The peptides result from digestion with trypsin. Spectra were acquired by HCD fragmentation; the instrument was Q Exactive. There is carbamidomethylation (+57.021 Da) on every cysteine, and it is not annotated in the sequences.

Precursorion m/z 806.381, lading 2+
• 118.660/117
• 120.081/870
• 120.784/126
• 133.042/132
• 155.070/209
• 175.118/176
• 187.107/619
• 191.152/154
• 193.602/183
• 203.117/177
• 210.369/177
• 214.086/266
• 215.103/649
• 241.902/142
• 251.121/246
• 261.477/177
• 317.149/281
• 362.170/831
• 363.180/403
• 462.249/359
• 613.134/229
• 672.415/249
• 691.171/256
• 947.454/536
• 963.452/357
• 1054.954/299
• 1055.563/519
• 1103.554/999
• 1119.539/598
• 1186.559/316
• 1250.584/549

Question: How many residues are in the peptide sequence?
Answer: A total of 14 residues.

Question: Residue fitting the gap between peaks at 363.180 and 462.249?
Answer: The residue matching the gap of 99.069 is valine (V), residue mass 99.068.

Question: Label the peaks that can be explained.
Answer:
y1	175.118
y3	363.180
y4	462.249
y8	947.454
y10	1103.554
y11	1250.584
b2	215.103
b3	362.170
a2	187.107
immonium F	120.081

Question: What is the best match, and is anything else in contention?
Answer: DVFM[Oxidation]GVDELQVGMR (confidence 99%)

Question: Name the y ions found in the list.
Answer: y1, y3, y4, y8, y10 and y11.

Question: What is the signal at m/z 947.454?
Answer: That peak, m/z 947.454, is y8: the last 8 residues (DELQVGMR), charge 1+.

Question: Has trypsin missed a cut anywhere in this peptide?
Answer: None.